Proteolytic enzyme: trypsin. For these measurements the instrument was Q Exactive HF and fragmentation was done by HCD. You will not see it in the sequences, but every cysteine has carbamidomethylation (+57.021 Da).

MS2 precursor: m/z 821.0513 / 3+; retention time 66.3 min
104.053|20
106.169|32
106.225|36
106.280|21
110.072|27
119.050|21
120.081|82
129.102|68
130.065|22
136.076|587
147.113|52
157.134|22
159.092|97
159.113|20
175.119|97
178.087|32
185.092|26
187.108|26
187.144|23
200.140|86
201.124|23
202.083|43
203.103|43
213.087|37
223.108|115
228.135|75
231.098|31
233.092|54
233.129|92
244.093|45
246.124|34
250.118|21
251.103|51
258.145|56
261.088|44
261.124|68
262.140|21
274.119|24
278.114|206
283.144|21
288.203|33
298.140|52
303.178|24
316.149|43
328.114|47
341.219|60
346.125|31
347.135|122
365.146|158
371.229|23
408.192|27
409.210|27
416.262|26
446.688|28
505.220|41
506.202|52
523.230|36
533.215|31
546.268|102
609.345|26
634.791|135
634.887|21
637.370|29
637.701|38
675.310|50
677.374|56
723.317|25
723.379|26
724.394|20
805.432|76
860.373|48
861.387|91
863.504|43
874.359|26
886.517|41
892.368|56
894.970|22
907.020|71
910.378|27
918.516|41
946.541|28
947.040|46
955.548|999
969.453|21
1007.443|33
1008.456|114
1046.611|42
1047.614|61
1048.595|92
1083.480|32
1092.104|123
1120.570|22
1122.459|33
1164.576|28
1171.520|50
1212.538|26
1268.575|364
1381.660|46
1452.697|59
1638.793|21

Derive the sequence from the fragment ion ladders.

For precursor m/z 821.0513 and charge 3+: neutral mass 2460.132 Da.

y ladder from the C-terminus, baseline water + proton = 19.018:
y1 147.113: +128.095 = K
y2 262.140: +115.027 = D
y3 409.210: +147.070 = F
y4 546.268: +137.058 = H
y5 675.310: +129.042 = E
y6 861.387: +186.077 = W
y7 1008.456: +147.069 = F
y8 1171.520: +163.064 = Y
y9 1268.575: +97.055 = P
y10 1381.660: +113.085 = L/I
y11 1452.697: +71.037 = A
y? 1638.793: +186.096 = a gap (could be W, or S + V, in either order)
Last y -> MH+ (whole peptide): 822.35 = a stretch that the mass alone does not identify

Reading the b ions from the N-terminus, with a proton (1.007) as the start:
b2 251.103: +250.096 = a gap (could be S + Y, in either order)
b3 365.146: +114.043 = N
b? 910.378: +545.232 = a stretch that the mass alone does not identify

From b 365.146, y 1638.793 and the neutral mass: 458.21 = a stretch that the mass alone does not identify
From b 910.378, y 1638.793 and the neutral mass: 87.02 = S
From b 910.378, y 1452.697 and the neutral mass: 99.07 = V

These steps get as far as [250.096]N[458.21]SVALPYFWEHFDK, leaving the gaps open. I and L are not distinguished.

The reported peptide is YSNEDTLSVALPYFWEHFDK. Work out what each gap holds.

The gap of 250.096 is YS, calculated 250.095.
The gap of 458.21 is EDTL, calculated 458.201.
The peptide's calculated mass is 2460.127 Da.

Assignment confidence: 99%
Assignments: imm(H) at 110.072; imm(F) at 120.081; y1-H2O at 129.102; imm(Y) at 136.076; y1 at 147.113; imm(W) at 159.092; a2 at 223.108; b2-H2O at 233.092; b2 at 251.103; internal SVA at 258.145; y2 at 262.140; internal EDT-H2O at 328.114; internal EDT at 346.125; b3-H2O at 347.135; b3 at 365.146; internal LSVA at 371.229; internal PYF at 408.192; y3 at 409.210; y4 at 546.268; y9²⁺ at 634.791; y5 at 675.310; internal PYFWE at 723.317; internal PYFWEH at 860.373; y6 at 861.387; b8-H2O at 892.368; b8 at 910.378; y7 at 1008.456; y8 at 1171.520; y9 at 1268.575; y10 at 1381.660; y11 at 1452.697; y13 at 1638.793